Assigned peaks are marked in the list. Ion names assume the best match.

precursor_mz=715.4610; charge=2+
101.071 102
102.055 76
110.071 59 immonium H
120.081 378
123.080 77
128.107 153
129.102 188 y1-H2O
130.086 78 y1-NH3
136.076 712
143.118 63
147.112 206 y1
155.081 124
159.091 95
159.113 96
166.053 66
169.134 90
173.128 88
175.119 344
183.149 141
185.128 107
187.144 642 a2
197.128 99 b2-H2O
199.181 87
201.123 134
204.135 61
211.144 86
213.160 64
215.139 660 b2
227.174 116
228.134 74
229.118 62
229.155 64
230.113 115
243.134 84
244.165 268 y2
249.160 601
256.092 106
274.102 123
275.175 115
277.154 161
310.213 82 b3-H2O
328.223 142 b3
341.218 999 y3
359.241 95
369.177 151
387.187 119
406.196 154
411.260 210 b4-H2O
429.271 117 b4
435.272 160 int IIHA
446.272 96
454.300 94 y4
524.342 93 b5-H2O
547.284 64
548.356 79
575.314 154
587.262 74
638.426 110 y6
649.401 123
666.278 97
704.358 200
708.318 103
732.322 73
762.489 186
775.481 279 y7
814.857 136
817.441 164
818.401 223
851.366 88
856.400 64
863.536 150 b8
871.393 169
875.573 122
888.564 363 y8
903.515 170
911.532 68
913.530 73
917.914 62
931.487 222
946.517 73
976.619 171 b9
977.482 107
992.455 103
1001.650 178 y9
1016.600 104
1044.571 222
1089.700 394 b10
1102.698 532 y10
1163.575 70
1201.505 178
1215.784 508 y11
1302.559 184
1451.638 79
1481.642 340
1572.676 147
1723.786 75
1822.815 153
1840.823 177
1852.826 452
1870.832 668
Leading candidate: TLLTIIHAILPPK, firm, 99%
Mods: none
Molecular formula: C69H120N16O16
Bonds covered: 11 of 12
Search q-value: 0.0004
Neutral mass: 1428.907 Da

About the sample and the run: The sample derives from Nicotiana benthamiana. Formaldehyde-fixed leaves; FANS then FAPS of CoilinA-GFP particles, ultracentrifugation; or TurboID biotin labelling with streptavidin enrichment. SDS-PAGE in-gel digestion, C18 StageTips; nanoLC-MS/MS on Exploris 480 (top20 HCD) or Q Exactive HF (top7). Sample conditions: material: leaf nuclear fractions and isolated Cajal bodies; extract: fluorescence-activated sorted nuclei and particles, crosslink reversed; method: label-free, Orbitrap Exploris 480, top20 HCD; pooled peak list. Cleaved with trypsin. Processing: isotope clusters collapsed and converted to charge 1; other peaks left as measured.